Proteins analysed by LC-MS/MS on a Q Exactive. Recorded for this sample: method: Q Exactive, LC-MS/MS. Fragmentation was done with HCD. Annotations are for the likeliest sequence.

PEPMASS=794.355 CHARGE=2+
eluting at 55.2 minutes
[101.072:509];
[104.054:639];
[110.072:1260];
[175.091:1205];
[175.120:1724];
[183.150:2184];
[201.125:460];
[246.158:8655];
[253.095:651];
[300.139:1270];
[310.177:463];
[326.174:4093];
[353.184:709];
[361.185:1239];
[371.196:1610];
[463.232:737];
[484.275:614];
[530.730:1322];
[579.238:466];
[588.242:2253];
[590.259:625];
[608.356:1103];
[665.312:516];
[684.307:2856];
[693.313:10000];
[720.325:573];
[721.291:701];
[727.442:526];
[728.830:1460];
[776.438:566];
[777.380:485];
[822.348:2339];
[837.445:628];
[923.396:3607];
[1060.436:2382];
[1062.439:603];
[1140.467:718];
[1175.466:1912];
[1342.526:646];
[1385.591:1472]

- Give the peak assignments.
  {"175.120": "y1 +R", "246.158": "y2 +A", "361.185": "y3 +D", "590.259": "y5 +ND", "721.291": "y6 +M", "822.348": "y7 +T", "923.396": "y8 +T", "1060.436": "y9 +H", "530.730": "y9²⁺", "1175.466": "y10 +D", "588.242": "y10²⁺", "693.313": "y12²⁺ +PI", "728.830": "y13²⁺ +A", "300.139": "b3 +MAP", "665.312": "b6 +IDH", "1342.526": "b12", "579.238": "y10-H2O²⁺", "684.307": "y12-H2O²⁺", "720.325": "y13-NH3²⁺", "175.091": "a2", "253.095": "int DH", "326.174": "int PID", "463.232": "int PIDH", "104.054": "imm(M)", "110.072": "imm(H)"}

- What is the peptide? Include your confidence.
  MAPIDHTTMNDDAR (99%)

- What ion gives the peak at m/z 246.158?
  m/z 246.158: y2, the last 2 residues (AR), charge 1+.

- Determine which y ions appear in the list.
  y1, y2, y3, y5, y6, y7, y8, y9, y10, y12 and y13.

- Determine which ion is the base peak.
  Assignment for m/z 693.313: y12²⁺, i.e. the last 12 residues (PIDHTTMNDDAR), charge 2+.

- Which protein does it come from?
  Protein AATF (AATF, Q9NY61), residues 527 to 540.